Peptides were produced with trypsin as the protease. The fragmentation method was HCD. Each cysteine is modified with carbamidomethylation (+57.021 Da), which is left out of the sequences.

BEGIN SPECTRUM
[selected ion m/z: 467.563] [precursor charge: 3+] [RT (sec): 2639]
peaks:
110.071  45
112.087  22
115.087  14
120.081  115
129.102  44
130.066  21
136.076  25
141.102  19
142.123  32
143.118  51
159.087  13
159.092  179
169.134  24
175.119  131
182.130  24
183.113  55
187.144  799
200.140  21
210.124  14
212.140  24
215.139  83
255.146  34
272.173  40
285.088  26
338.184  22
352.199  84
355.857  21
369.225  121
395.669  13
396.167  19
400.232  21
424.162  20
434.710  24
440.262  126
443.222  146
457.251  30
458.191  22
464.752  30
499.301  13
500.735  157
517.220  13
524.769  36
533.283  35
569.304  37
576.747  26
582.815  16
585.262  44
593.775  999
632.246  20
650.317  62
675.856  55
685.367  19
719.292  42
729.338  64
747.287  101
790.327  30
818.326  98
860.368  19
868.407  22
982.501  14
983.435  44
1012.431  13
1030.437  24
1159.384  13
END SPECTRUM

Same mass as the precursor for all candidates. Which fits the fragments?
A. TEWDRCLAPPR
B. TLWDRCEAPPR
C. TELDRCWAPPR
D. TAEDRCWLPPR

B, sequence TLWDRCEAPPR. Series b and y, matched ions: 5 for A, 11 for B, 5 for C and 4 for D.

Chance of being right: 0.99
Identified fragments:
112.087 → Imm-R-NH3
159.092 → Imm-W
175.119 → y1
187.144 → a2
215.139 → b2
255.146 → y2-NH3
272.173 → y2
352.199 → y3-NH3
369.225 → y3
434.710 → y7-NH3++
440.262 → y4
443.222 → y7++
500.735 → y8++
517.220 → internal-RCEA
569.304 → y5
585.262 → y9-NH3++
593.775 → y9++
650.317 → y10++
729.338 → y6
868.407 → y7-NH3
983.435 → y8-NH3